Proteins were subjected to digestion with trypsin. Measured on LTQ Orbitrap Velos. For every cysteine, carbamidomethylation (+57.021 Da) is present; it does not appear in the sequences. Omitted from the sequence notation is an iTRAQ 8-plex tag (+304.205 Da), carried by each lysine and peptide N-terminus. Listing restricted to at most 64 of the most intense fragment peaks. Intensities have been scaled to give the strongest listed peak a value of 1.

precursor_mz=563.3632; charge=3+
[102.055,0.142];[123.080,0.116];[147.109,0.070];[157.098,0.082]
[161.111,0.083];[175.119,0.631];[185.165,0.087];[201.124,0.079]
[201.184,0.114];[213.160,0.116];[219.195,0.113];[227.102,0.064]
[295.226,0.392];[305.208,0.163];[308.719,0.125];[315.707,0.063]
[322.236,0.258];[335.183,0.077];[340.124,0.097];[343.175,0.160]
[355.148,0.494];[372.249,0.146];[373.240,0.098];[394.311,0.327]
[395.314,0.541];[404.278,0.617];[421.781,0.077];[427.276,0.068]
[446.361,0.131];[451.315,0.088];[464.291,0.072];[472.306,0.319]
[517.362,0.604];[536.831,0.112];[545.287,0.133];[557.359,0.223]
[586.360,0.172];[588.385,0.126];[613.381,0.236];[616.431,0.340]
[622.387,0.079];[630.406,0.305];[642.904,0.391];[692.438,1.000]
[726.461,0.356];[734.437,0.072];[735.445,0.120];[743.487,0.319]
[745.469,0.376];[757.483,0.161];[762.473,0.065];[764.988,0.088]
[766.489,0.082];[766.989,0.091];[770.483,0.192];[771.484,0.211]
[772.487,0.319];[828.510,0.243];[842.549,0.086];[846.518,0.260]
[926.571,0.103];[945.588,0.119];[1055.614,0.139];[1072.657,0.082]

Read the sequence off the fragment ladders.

The 3+ precursor at m/z 563.3632 corresponds to a neutral mass of 1687.068 Da.

y fragments, read from the C-terminus, starting with one water and one proton (19.018):
y1 175.119: +156.101 = R
y ion 630.406: +455.287 = a gap that this step does not resolve
y ion 743.487: +113.081 = L/I
y ion 842.549: +99.062 = V
y ion 1072.657: +230.108 = a gap that may be E + T, or M + V (this step gives no order)
Delta mass, final y ion to intact peptide (MH+): 615.42 = a gap that this step does not resolve

b ladder, read from the N-terminal end, beginning with a proton (1.007):
b1 404.278: +403.271 = V with the terminal +304.21
b2 517.362: +113.084 = L/I
b3 616.431: +99.069 = V
b4 745.469: +129.038 = E
b5 846.518: +101.049 = T
b6 945.588: +99.070 = V

These steps get as far as VLVETVL(455.287 Da)R, leaving the gaps open. Leu and Ile weigh the same, so both are written L.

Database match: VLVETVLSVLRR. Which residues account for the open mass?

Gap 455.287 -> SVLR (455.286)
The peptide's calculated mass is 1687.066 Da.

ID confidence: 0.99
Fragment assignments: 102.055: immonium E; 175.119: y1; 185.165: LV-28 internal; 201.124: TV internal; 213.160: LV internal; 315.707: y5^2; 372.249: y6^2; 404.278: b1; 421.781: y7^2; 427.276: y3-17; 472.306: y8^2; 517.362: b2; 536.831: y9^2; 557.359: precursor-18^3; 586.360: y10^2; 613.381: y5-17; 616.431: b3; 630.406: y5; 642.904: y11^2; 726.461: y6-17; 743.487: y6; 745.469: b4; 757.483: b11^2; 828.510: b5-18; 842.549: y7; 846.518: b5; 926.571: y8-17; 945.588: b6; 1055.614: y9-17; 1072.657: y9